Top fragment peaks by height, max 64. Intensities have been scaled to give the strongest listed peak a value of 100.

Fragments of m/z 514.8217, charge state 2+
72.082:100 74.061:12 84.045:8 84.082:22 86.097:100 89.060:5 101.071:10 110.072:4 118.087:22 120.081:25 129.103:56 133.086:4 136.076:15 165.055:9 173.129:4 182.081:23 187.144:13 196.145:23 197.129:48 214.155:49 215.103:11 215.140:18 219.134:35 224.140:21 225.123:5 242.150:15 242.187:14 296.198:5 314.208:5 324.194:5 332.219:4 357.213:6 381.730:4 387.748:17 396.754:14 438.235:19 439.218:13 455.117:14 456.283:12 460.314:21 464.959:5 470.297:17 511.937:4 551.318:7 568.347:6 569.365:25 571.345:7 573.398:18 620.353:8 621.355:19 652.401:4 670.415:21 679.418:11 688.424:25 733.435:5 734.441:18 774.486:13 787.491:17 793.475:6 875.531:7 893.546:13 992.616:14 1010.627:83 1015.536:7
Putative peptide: QLVDLKLTV
Match probability: 99%
Elemental formula: C47H85N11O14 | Calculated mass: 1027.6277 Da | Bonds covered: 7 of 8 | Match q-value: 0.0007 | Precursor neutral mass: 1027.629 Da | Stretches of unproven order: Q1-L2
Interpreted peaks:
72.082 100 immonium V
74.061 12 immonium T
84.045 8 immonium Q-17
84.082 22 immonium K-17
86.097 100 immonium L/I
89.060 5 none
101.071 10 a1
110.072 4 none
118.087 22 y1
120.081 25 none
129.103 56 none
133.086 4 none
136.076 15 none
165.055 9 none
173.129 4 none
182.081 23 none
187.144 13 internal LT-28
196.145 23 none
197.129 48 internal LT-18
214.155 49 a2
215.103 11 internal VD
215.140 18 internal LT
219.134 35 y2
224.140 21 b2-18
225.123 5 b2-17
242.150 15 b2
242.187 14 internal LK
296.198 5 none
314.208 5 y3-18
324.194 5 b3-17
332.219 4 y3
357.213 6 internal DLK
381.730 4 none
387.748 17 none
396.754 14 b7-18^2+
438.235 19 b4-18
439.218 13 b4-17
455.117 14 none
456.283 12 b8^2+
460.314 21 y4
464.959 5 none
470.297 17 internal DLKL
511.937 4 none
551.318 7 b5-18
568.347 6 none
569.365 25 none
571.345 7 none
573.398 18 y5
620.353 8 none
621.355 19 none
652.401 4 none
670.415 21 y6-18
679.418 11 b6-18
688.424 25 y6
733.435 5 none
734.441 18 none
774.486 13 none
787.491 17 y7
793.475 6 b7-17
875.531 7 none
893.546 13 b8-18
992.616 14 none
1010.627 83 none
1015.536 7 none

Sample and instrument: Sample species: Homo sapiens. Sample conditions: material: ovarian tumor tissue; clinical group: high-grade serous ovarian carcinoma; extract: MHC class I immunoprecipitated peptides (W6/32). Note that the peptides were measured with no protease digestion. Which instrument? Q Exactive HF.